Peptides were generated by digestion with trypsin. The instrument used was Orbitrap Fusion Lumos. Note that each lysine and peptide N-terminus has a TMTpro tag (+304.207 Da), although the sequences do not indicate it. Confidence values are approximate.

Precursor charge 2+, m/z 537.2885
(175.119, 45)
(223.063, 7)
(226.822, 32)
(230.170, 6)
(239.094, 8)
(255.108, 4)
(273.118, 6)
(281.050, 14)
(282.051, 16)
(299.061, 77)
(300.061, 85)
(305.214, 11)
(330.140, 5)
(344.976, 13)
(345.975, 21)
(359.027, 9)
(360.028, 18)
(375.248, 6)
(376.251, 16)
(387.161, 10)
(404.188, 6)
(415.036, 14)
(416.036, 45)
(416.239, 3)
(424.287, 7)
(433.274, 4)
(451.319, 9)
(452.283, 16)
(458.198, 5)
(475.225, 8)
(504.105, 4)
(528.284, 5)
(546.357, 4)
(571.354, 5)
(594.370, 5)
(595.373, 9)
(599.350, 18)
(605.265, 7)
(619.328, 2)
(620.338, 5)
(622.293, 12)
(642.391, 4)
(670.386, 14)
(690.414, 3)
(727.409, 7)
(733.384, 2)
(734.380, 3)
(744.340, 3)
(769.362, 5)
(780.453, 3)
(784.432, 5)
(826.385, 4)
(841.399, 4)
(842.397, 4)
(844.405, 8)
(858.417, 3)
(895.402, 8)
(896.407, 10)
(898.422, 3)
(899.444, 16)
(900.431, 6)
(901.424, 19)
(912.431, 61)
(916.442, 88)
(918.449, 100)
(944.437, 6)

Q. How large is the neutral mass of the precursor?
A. Neutral mass = 2 × (m/z − 1.00728) = 1072.562 Da.

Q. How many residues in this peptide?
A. Residues: 7.

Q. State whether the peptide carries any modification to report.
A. No, none.

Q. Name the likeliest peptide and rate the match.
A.
#1 FFAGGDR (almost certain)

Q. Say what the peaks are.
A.
175.119: y1
404.188: y4
475.225: y5
622.293: y6
452.283: b1
599.350: b2
670.386: b3
727.409: b4
784.432: b5
273.118: y2-NH3
330.140: y3-NH3
387.161: y4-NH3
458.198: y5-NH3
605.265: y6-NH3
424.287: a1
571.354: a2
642.391: a3
528.284: prec-H2O²⁺
305.214: cleaved tag

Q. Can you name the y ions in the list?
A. y1, y4, y5 and y6.

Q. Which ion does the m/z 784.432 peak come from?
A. The ion at m/z 784.432 is b5, corresponding to the first 5 residues (FFAGG), charge 1+.

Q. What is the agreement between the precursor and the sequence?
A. The error is -0.2 ppm relative to the theoretical m/z of 537.2886.

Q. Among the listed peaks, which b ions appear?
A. b1, b2, b3, b4 and b5.